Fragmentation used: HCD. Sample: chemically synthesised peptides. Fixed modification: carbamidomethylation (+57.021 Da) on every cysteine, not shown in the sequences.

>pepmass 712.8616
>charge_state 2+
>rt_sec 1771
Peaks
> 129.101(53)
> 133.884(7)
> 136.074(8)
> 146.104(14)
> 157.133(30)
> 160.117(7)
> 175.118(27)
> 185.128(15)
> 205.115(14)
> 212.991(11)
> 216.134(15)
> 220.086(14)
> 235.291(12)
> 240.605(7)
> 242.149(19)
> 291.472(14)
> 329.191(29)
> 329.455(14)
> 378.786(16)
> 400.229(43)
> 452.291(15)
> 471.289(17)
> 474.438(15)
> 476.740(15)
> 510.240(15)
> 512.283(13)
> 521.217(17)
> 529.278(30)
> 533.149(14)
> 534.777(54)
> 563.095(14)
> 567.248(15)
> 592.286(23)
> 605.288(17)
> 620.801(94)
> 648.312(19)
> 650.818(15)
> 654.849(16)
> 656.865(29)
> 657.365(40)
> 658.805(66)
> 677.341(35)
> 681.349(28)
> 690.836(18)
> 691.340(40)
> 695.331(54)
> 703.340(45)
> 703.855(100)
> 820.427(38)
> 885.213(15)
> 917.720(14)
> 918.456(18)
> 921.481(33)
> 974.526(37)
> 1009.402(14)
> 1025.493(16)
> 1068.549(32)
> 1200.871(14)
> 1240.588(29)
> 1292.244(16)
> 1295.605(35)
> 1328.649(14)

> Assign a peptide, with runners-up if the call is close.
{"ALGDFTYKEAPGR": "99%"}

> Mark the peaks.
136.074: immonium Y, 157.133: a2, 175.118: y1, 185.128: b2, 242.149: b3, 329.191: y3, 400.229: y4, 529.278: y5, 534.777: y9++, 592.286: y10++, 605.288: b6, 620.801: y11++, 657.365: y6, 677.341: y12++, 703.855: p-H2O++, 820.427: y7, 921.481: y8, 1025.493: b9, 1068.549: y9, 1240.588: y11

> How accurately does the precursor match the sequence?
The m/z should be 712.8621 in theory, so the error is -0.7 ppm.

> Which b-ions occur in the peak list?
b2, b3, b6 and b9.

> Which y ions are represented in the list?
y1, y3, y4, y5, y6, y7, y8, y9, y10, y11 and y12.

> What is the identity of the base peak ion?
The peak at m/z 703.855 is p-H2O++: the whole peptide after loss of water.